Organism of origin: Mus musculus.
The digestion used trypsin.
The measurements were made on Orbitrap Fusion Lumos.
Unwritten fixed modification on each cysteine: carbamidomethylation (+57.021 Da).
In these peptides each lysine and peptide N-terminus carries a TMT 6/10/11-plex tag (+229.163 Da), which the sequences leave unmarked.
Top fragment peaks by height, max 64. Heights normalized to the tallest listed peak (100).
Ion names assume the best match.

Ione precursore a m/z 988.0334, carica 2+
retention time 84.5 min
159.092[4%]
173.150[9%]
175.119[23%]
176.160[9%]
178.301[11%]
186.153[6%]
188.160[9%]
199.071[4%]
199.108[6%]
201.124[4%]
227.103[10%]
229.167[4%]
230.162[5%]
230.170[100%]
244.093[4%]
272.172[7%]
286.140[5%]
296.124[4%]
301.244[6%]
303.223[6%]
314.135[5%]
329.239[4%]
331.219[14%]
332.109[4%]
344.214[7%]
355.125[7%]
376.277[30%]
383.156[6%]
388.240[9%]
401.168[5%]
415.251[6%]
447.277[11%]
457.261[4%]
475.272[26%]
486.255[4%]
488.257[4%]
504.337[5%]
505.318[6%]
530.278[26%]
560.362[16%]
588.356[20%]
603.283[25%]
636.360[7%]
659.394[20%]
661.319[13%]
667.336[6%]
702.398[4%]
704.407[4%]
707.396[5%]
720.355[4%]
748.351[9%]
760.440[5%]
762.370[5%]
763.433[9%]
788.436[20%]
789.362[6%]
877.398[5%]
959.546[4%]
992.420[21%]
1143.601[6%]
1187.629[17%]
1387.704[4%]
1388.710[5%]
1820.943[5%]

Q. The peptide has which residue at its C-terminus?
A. That is arginine (R).

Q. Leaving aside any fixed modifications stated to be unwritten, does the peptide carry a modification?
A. No reportable modification.

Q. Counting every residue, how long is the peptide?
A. It has 17 residues.

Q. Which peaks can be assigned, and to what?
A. 175.119 = y1 | 763.433 = y7 | 1187.629 = y11 | 1387.704 = y13 | 331.219 = b1 | 388.240 = b2 | 475.272 = b3 | 588.356 = b4 | 659.394 = b5 | 788.436 = b6 | 457.261 = b3-18 | 303.223 = a1 | 447.277 = a3 | 560.362 = a4 | 760.440 = a6 | 296.124 = internal PES-18 | 314.135 = internal PES | 401.168 = internal PESS | 230.170 = whole tag | 1388.710 = y13+i

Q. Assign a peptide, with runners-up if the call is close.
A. {"TGSIAEPTPESSILSTR": "secure"}
Likely co-fragmented peptide: NADMSEDM(ox)QQDAVDCATQAMEK/3 at m/z 988.11, with 376.277 = y1 | 415.251 = b2 | 505.318 = y2 | 530.278 = b3 | 636.360 = y3 | 661.319 = b4 | 707.396 = y4 | 748.351 = b5 | 877.398 = b6 | 992.420 = b7